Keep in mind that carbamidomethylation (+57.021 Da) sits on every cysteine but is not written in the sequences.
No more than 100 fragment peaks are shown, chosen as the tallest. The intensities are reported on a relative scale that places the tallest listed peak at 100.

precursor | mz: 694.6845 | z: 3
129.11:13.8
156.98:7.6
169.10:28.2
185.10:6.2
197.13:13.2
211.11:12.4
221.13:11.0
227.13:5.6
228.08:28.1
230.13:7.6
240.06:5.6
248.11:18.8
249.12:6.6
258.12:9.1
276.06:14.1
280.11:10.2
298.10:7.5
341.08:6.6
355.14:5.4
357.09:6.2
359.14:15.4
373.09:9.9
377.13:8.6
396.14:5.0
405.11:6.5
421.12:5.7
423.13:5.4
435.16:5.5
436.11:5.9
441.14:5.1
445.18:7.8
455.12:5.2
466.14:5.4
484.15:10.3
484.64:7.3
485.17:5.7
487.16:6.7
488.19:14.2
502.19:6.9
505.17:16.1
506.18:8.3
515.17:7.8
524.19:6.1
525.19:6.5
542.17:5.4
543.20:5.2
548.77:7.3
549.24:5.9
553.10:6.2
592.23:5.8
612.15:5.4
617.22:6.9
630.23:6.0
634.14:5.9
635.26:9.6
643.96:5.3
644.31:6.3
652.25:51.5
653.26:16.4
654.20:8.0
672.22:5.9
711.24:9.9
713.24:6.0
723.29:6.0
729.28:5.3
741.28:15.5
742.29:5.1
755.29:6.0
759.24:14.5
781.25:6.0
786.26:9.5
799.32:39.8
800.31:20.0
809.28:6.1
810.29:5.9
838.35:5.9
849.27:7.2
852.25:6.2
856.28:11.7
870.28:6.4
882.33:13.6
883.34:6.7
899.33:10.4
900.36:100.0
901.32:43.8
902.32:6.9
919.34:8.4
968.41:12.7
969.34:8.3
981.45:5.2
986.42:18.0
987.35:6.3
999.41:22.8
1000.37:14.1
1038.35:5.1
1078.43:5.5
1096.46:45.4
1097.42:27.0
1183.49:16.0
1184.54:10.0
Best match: VQEDKEGLSPVTFFQETK (confidence 99%)
Calculated monoisotopic mass: 2081.0317 Da | Mass error: -0.0 ppm | Cleavages seen: 13 of 17 | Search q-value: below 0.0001 | Protein: Protein translocase subunit SecE (secE, Q119S4) | Protein positions: 9-26 | Neutral mass: 2081.032 Da | Stretches of unproven order: V1-Q2, D4-E6, T17-K18
Annotated peaks: y2 +TK at 248.11; y3 +E at 377.13; y4 +Q at 505.17; y5 +F at 652.25; y6 +F at 799.32; y7 +T at 900.36; y8 +V at 999.41; y9 +P at 1096.46; y9++ at 548.77; y10 +S at 1183.49; b2 +VQ at 228.08; b3 +E at 357.09; b6 +DKE at 729.28; b7 +G at 786.26; b8 +L at 899.33; b9 +S at 986.42; b10++ +P at 542.17; y1-H2O at 129.11; y2-H2O at 230.13; y3-H2O at 359.14; y4-H2O at 487.16; y4-NH3 at 488.19; y5-NH3 at 635.26; y8-H2O at 981.45; b2-NH3 at 211.11; b4-NH3 at 455.12; b6-H2O at 711.24; b8-NH3 or y7-H2O at 882.33; b17++ or b9-H2O at 968.41; y5 isotope at 653.26; y6 isotope at 800.31; y7 isotope at 901.32; b9 isotope at 987.35; y8 isotope at 1000.37; y9 isotope at 1097.42; y10 isotope at 1184.54

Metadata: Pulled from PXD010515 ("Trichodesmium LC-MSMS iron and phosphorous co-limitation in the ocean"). This sample is of Trichodesmium erythraeum IMS101 origin. Sample details: strain: IMS101. Proteins were subjected to digestion with trypsin. Instrument: Orbitrap Fusion. Low-resolution MS/MS; allow 0.5 m/z on fragment masses.